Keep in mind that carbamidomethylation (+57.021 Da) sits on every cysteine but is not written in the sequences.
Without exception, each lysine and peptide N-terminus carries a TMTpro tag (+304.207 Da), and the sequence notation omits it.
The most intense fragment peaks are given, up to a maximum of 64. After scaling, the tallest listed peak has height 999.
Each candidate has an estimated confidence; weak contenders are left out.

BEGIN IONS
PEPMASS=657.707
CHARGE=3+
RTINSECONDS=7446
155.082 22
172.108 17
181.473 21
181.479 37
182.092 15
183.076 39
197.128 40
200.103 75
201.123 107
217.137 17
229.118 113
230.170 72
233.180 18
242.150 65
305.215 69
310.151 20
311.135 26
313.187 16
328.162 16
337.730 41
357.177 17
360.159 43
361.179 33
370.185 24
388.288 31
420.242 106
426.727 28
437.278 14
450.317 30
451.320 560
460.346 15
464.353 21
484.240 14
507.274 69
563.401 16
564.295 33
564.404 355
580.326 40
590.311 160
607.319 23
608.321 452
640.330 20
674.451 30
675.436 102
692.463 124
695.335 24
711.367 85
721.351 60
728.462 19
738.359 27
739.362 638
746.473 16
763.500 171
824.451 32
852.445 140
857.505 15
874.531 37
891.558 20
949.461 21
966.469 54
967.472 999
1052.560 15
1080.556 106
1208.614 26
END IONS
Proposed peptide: DSTMLDLQAQLK, very high, 99%
Elemental formula: C73[13C]14H149N17[15N]4O27S
Theoretical neutral mass: 1970.1004 Da
Intensity explained: 86%
Bond coverage: 11 of 11
Observed mass: 1970.099 Da
Stretches of unproven order: none
Interpreted peaks: 172.108 [int QA-CO], 200.103 [int QA], 201.123 [int LD-CO], 229.118 [int LD], 242.150 [int LQ], 305.215 [cleaved tag], 313.187 [int LQA], 328.162 [int QAQ], 357.177 [int DLQ], 360.159 [int MLD], 420.242 [b1], 451.320 [y1], 507.274 [b2], 564.404 [y2], 580.326 [a3], 590.311 [b3-H2O], 608.321 [b3], 674.451 [y3-H2O], 675.436 [y3-NH3], 692.463 [y3], 711.367 [a4], 721.351 [b4-H2O], 739.362 [b4], 746.473 [y4-NH3], 763.500 [y4], 824.451 [a5], 852.445 [b5], 874.531 [y5-NH3], 891.558 [y5], 949.461 [b6-H2O], 967.472 [b6], 1052.560 [a7], 1080.556 [b7], 1208.614 [b8]

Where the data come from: The study covers Homo sapiens and Mus musculus. Experimental condition: run type: fraction series; material: hippocampus; tmt channels: wild type and Crbn knockout mice (4 each); fraction: 10. Digest: trypsin. Mass spectrometer: Orbitrap Eclipse. Fragmentation method: HCD.